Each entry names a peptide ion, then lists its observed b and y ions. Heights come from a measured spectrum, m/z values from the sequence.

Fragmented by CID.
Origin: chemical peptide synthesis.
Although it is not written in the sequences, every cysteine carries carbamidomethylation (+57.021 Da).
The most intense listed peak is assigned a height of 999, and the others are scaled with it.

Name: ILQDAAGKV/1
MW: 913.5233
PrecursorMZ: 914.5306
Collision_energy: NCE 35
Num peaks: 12
303.203 30 y_3
355.234 90 b_3
374.240 180 y_4
445.277 340 y_5
470.261 100 b_4
541.298 300 b_5
560.304 150 y_6
612.335 470 b_6
669.357 589 b_7
688.362 130 y_7
797.452 999 b_8
801.446 70 y_8

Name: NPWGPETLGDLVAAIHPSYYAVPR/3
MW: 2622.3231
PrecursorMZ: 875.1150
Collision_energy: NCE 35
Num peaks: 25
398.182 60 b_3
455.204 40 b_4
545.277 50 y_9^2
637.338 20 y_11^2
672.857 50 y_12^2
722.391 40 y_13^2
768.404 10 y_6
778.933 60 y_14^2
855.436 20 y_7
864.957 250 y_16^2
921.499 120 y_17^2
952.452 280 b_9
972.023 120 y_18^2
1036.544 20 y_19^2
1067.479 20 b_10
1085.071 649 y_20^2
1089.548 130 y_9
1091.534 20 b_20^2
1113.581 999 y_21^2
1180.563 20 b_11
1202.632 30 y_10
1206.621 150 y_22^2
1273.669 20 y_11
1344.706 20 y_12
1534.790 20 b_15

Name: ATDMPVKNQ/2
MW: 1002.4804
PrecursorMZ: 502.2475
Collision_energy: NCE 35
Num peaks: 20
147.076 10 y_1
173.092 40 b_2
261.119 40 y_2
288.119 230 b_3
293.171 40 y_5^2
358.692 30 y_6^2
372.191 10 b_7^2
389.214 120 y_3
416.205 20 y_7^2
419.159 300 b_4
429.213 30 b_8^2
466.729 20 y_8^2
488.283 50 y_4
516.212 10 b_5
585.336 999 y_5
615.281 70 b_6
716.376 90 y_6
743.376 50 b_7
831.403 120 y_7
857.419 90 b_8

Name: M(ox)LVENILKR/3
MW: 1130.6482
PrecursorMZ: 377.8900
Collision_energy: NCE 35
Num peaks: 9
175.119 77 y_1
261.127 115 b_2
303.214 115 y_2
322.216 154 y_5^2
360.195 269 b_3
386.737 269 y_6^2
416.298 115 y_3
436.272 999 y_7^2
492.814 192 y_8^2

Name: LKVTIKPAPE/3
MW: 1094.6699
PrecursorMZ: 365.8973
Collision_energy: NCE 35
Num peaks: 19
148.060 60 y_1
171.131 10 b_3^2
242.186 20 b_2
245.113 90 y_2
271.153 10 y_5^2
278.197 20 b_5^2
327.695 999 y_6^2
341.255 50 b_3
342.244 70 b_6^2
390.771 10 b_7^2
413.203 20 y_4
426.289 639 b_8^2
427.753 60 y_8^2
442.302 30 b_4
474.816 420 b_9^2
491.800 20 y_9^2
541.298 250 y_5
555.386 100 b_5
654.382 80 y_6

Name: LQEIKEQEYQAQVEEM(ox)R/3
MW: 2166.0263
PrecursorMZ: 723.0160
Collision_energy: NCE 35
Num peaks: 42
226.102 35 y_3^2
242.150 53 b_2
306.689 35 b_5^2
322.154 53 y_2
340.158 35 y_5^2
371.193 88 b_3
404.187 53 y_6^2
435.240 18 b_7^2
439.705 88 y_7^2
451.197 228 y_3
484.277 105 b_4
499.761 53 b_8^2
503.735 70 y_8^2
580.240 806 y_4
581.293 280 b_9^2
585.266 158 y_9^2
612.372 70 b_5
645.322 491 b_10^2
649.788 123 y_10^2
679.308 789 y_5
680.841 421 b_11^2
713.817 999 y_11^2
741.414 35 b_6
744.870 333 b_12^2
794.404 508 b_13^2
807.367 315 y_6
842.386 123 y_13^2
858.926 88 b_14^2
869.473 70 b_7
878.404 543 y_7
898.928 105 y_14^2
923.447 88 b_15^2
963.449 719 y_15^2
996.965 368 b_16^2
998.515 158 b_8
1006.462 175 y_8
1027.478 18 y_16^2
1161.579 105 b_9
1169.526 35 y_9
1289.637 53 b_10
1298.568 35 y_10
1360.674 35 b_11

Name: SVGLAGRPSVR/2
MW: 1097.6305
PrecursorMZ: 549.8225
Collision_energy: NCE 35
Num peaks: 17
175.119 318 y_1
187.108 500 b_2
244.129 409 b_3
274.187 272 y_2
357.213 91 b_4
371.720 45 y_7^2
428.250 91 b_5
456.772 772 y_9^2
458.272 999 y_4
506.307 91 y_10^2
641.373 590 b_7
671.395 91 y_6
738.426 45 b_8
742.432 136 y_7
825.458 318 b_9
912.537 726 y_9
924.526 726 b_10

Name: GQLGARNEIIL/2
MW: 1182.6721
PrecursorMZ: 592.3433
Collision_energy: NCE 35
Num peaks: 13
245.186 120 y_2
299.171 20 b_3
358.270 10 y_3
470.254 270 b_9^2
499.803 40 y_9^2
526.796 999 b_10^2
563.833 20 y_10^2
583.331 250 b_6
826.417 20 b_8
885.515 30 y_8
939.501 330 b_9
998.599 30 y_9
1052.585 30 b_10

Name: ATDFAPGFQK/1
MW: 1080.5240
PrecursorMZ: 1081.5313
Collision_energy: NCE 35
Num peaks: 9
422.240 30 y_3
479.261 20 y_4
576.314 999 y_5
647.351 100 y_6
660.299 10 b_7
794.420 270 y_7
807.367 50 b_8
909.446 70 y_8
935.426 60 b_9

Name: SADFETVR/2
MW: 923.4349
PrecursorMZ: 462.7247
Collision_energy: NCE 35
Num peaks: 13
159.076 240 b_2
175.119 60 y_1
274.187 310 y_2
375.235 270 y_3
383.690 230 y_6^2
419.209 40 y_7^2
421.172 130 b_4
504.278 400 y_4
550.214 100 b_5
651.262 410 b_6
750.330 30 b_7
766.373 999 y_6
837.410 10 y_7

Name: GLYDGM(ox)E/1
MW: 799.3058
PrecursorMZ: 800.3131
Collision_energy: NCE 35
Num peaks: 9
295.096 110 y_2
334.176 20 b_3
352.117 180 y_3
449.203 160 b_4
467.144 280 y_4
506.225 60 b_5
630.208 999 y_5
653.260 559 b_6
743.292 20 y_6

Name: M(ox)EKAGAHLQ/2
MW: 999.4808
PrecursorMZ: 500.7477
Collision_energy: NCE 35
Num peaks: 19
147.076 71 y_1
260.160 285 y_2
277.085 128 b_2
298.661 57 y_6^2
362.709 114 y_7^2
371.171 614 b_7^2
397.219 114 y_3
405.180 100 b_3
427.713 999 b_8^2
468.257 57 y_4
476.217 86 b_4
525.278 143 y_5
533.239 29 b_5
596.315 400 y_6
604.276 71 b_6
724.410 228 y_7
741.335 485 b_7
853.453 243 y_8
854.419 428 b_8

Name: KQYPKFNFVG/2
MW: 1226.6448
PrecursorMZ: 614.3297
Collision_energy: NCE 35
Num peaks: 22
257.161 120 b_2
322.176 30 y_3
356.195 10 y_6^2
396.724 30 b_6^2
404.721 50 y_7^2
420.224 839 b_3
436.219 20 y_4
453.745 70 b_7^2
486.253 80 y_8^2
517.277 70 b_4
527.279 210 b_8^2
550.282 160 y_9^2
576.814 999 b_9^2
583.287 100 y_5
645.372 140 b_5
711.382 60 y_6
792.440 90 b_6
808.435 639 y_7
906.483 90 b_7
971.499 519 y_8
1053.552 80 b_8
1099.557 340 y_9

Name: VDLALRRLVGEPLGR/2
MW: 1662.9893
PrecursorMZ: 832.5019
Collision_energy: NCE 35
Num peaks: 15
442.277 319 y_4
576.852 21 y_10^2
611.867 106 b_11^2
628.341 42 y_6
668.409 42 b_6
716.935 531 b_13^2
725.454 999 y_13^2
727.410 64 y_7
745.446 255 b_14^2
824.510 340 b_7
840.494 85 y_8
996.595 42 y_9
1093.684 64 b_10
1222.727 128 b_11
1489.885 42 b_14